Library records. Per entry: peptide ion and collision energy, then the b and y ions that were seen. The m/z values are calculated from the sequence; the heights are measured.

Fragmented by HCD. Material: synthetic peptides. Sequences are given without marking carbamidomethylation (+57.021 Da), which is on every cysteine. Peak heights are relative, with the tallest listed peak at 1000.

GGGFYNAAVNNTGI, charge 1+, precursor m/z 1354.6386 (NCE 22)
518.2569|50 y5
617.3253|240 y6
667.2834|120 b7
688.3624|350 y7
738.3206|340 b8
759.3995|230 y8
837.3890|1000 b9
873.4424|220 y9
951.4319|270 b10
1036.5059|100 y10
1065.4749|270 b11
1166.5225|570 b12
1223.5439|170 b13

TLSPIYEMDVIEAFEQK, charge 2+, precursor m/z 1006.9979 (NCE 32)
147.1128|210 y1
215.1390|1000 b2
275.1714|390 y2
302.1711|430 b3
399.2238|200 b4
404.2140|340 y3
512.3079|200 b5
551.2824|650 y4
622.3195|830 y5
675.3712|50 b6
751.3621|970 y6
856.4160|620 y14++
864.4462|780 y7
899.9320|190 y15++
963.5146|500 y8
1078.5415|820 y9
1209.5820|960 y10
1338.6246|790 y11
1501.6879|780 y12
1614.7720|120 y13
1711.8247|60 y14

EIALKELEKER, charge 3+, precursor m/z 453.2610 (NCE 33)
175.1190|210 y1
216.6319|60 y3++
243.1339|70 b2
304.1616|170 y2
314.1711|10 b3
337.6952|100 y5++
402.2165|60 y6++
432.2565|370 y3
466.2640|990 y7++
522.8060|400 y8++
527.8108|20 b9++
555.3501|40 b5
558.3246|1000 y9++
561.2991|350 y4
614.8666|50 y10++
674.3832|420 y5
684.3926|40 b6
803.4258|640 y6
931.5208|230 y7
1044.6047|20 y8

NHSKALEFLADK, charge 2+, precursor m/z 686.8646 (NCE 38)
147.1128|360 y1
252.1091|1000 b2
262.1397|470 y2
333.1768|400 y3
339.1411|160 b3
390.7036|10 b7++
446.2609|160 y4
464.2378|40 b8++
467.2361|30 b4
520.7798|20 b9++
538.2732|50 b5
593.3293|190 y5
629.8431|60 y11++
651.3573|50 b6
722.3719|100 y6
780.3999|60 b7
835.4560|70 y7
906.4931|160 y8
927.4683|70 b8
1034.5880|110 y9
1040.5524|30 b9
1111.5895|10 b10
1121.6201|190 y10

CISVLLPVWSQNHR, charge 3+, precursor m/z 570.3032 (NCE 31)
175.1190|100 y1
274.1220|230 b2
312.1779|40 y2
321.1593|20 y5++
361.1540|90 b3
414.1990|120 y6++
426.2208|60 y3
460.2224|40 b4
463.7332|60 y7++
512.2596|900 y8++
554.2794|110 y4
568.8016|300 y9++
573.3065|100 b5
625.3436|90 y10++
641.3114|340 y5
674.8779|40 y11++
686.3906|100 b6
718.3939|210 y12++
783.4433|10 b7
827.3907|500 y6
926.4591|100 y7
1023.5119|1000 y8
1136.5959|60 y9
1249.6801|20 y10

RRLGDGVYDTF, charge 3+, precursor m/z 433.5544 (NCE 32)
166.0863|530 y1
267.1339|50 y2
299.6746|270 b5++
328.1854|110 b6++
377.7196|180 b7++
459.2512|160 b8++
516.7647|1000 b9++
567.2885|40 b10++
655.3634|20 b6
754.4318|30 b7

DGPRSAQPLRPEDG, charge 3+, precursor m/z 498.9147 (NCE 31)
173.0557|70 b2
191.0663|40 y2
292.6430|90 b6++
356.6723|100 b7++
392.2034|330 y7++
405.1987|20 b8++
417.1616|50 y4
426.2096|20 b4
513.2416|30 b5
539.7913|30 b10++
573.2627|120 y5
584.2787|330 b6
652.8389|90 b12++
661.8442|50 y12++
686.3468|130 y6
710.3524|70 b13++
712.3373|220 b7
783.3995|1000 y7

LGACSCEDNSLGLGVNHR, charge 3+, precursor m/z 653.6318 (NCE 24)
171.1128|214 b2
175.1190|71 y1
242.1499|143 b3
291.6590|107 y5++
348.2010|71 y6++
376.7117|250 y7++
402.1806|179 b4
426.2208|71 y3
433.2538|36 y8++
533.7913|71 y10++
582.3107|428 y5
655.8260|107 y12++
695.3947|107 y6
735.8413|357 y13++
752.4162|571 y7
779.3574|1000 y14++
859.3727|536 y15++
865.5002|71 y8
893.3128|71 b8
894.8912|250 y16++
923.4020|857 y17++
1094.3877|107 b10
1264.4933|71 b12

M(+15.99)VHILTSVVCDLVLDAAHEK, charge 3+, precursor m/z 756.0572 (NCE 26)
147.1128|125 y1
484.2514|125 y4
498.7810|250 b9++
555.2885|250 y5
635.8085|250 y11++
636.3098|625 b11++
670.3155|500 y6
685.3427|250 y12++
692.8518|250 b12++
742.3860|250 b13++
783.3995|1000 y7
798.4178|125 b7
882.4680|500 y8
897.4863|375 b8
995.5520|250 y9
996.5547|500 b9
1010.5302|125 y18++
1270.6096|125 y11
1271.6123|250 b11

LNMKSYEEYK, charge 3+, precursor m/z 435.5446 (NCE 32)
147.1128|460 y1
228.1343|140 b2
310.1761|810 y2
359.1747|10 b3
439.2187|180 y3
473.7295|230 y7++
539.2497|170 y8++
568.2613|240 y4
574.3018|20 b5
579.7604|20 b9++
596.2712|240 y9++
731.3246|220 y5
818.3567|1000 y6
946.4517|420 y7
1077.4921|30 y8

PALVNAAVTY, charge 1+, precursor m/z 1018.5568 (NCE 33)
169.0972|450 b2
182.0812|10 y1
282.1812|1000 b3
283.1288|70 y2
381.2496|520 b4
495.2926|260 b5
524.2715|60 y5
566.3297|480 b6
637.3668|500 b7
736.4352|130 b8
837.4828|40 b9

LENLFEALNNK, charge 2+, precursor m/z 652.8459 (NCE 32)
147.1128|50 y1
243.1339|910 b2
261.1557|260 y2
357.1768|1000 b3
375.1987|590 y3
418.2191|20 y7++
470.2609|110 b4
488.2827|270 y4
559.3198|410 y5
617.3293|20 b5
688.3624|410 y6
817.4091|30 b7
835.4308|620 y7
948.5149|120 y8
1062.5579|260 y9
1191.6005|50 y10

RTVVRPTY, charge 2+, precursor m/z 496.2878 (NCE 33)
182.0812|308 y1
228.6501|26 b4++
258.1561|38 b2
283.1288|192 y2
306.7007|795 b5++
355.2270|77 b6++
357.2245|372 b3
380.1816|551 y3
405.7509|410 b7++
456.2929|474 b4
536.2827|103 y4
612.3940|179 b5
635.3511|256 y5
734.4196|474 y6
835.4672|1000 y7

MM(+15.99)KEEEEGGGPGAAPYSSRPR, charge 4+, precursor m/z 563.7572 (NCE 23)
279.0832|50 b2
386.8720|1000 y11+++
397.6566|60 b6++
405.8792|300 y12+++
424.8863|60 y13+++
431.7301|80 y7++
443.8935|110 y14+++
462.1779|240 b7++
467.2487|170 y8++
486.9077|30 y15+++
490.6886|110 b8++
502.7672|100 y9++
519.1993|60 b9++
529.9219|10 y16+++
531.2780|300 y10++
536.2207|10 b4
547.7101|230 b10++
579.8044|930 y11++
596.2365|20 b11++
608.3151|200 y12++
624.7472|20 b12++
636.8258|290 y13++
658.6486|170 y19+++
665.3365|600 y14++
695.7843|20 b14++
707.6604|200 y20+++
729.8578|110 y15++
794.3059|60 b6
923.3485|60 b7
980.3699|30 b8
1037.3915|50 b9
1094.4128|130 b10